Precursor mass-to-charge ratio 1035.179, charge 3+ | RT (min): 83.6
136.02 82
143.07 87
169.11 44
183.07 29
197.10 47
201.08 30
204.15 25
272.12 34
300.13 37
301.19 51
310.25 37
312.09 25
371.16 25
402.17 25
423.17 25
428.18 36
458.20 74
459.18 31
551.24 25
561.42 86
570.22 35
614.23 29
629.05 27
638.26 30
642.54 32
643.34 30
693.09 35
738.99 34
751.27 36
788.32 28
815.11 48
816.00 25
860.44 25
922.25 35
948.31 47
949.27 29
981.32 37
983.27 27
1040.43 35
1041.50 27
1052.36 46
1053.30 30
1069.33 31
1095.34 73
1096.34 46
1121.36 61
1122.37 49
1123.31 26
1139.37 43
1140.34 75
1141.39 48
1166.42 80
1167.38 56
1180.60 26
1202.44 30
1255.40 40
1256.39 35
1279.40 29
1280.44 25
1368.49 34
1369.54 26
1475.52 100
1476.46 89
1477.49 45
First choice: (cam)-IDHQSITEASYVNIPVIAFC(cam)NTDSPVR 45%; or IDH(cam)QSITEASYVNIPVIAFC(cam)NTDSPVR 20%; or ID(cam)HQSITEASYVNIPVIAFC(cam)NTDSPVR 10%
The peaks do not settle the modification site.
Marked peaks (first sequence):
ion	m/z
imm(Y)	136.02
a1	143.07
y3	371.16
b3	423.17
y4	458.20
y4 iso1	459.18
b4	551.24
b10++	570.22
b5	638.26
b6	751.27
y7	788.32
b14++	815.11
y8	948.31
y8 iso1	949.27
b8	981.32
y17++	983.27
b9	1052.36
b9 iso1	1053.30
y9	1095.34
y9 iso1	1096.34
b10-H2O	1121.36
b10-H2O iso1	1122.37
b10	1139.37
y10	1166.42
y10 iso1	1167.38
y11	1279.40
y11 iso1	1280.44
y13	1475.52
y13 iso1	1476.46

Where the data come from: Source species: Exaiptasia diaphana. Digestion protease: trypsin. MS instrument: Orbitrap Fusion Lumos | fragmentation: HCD. Fragment m/z values are accurate only to about 0.5.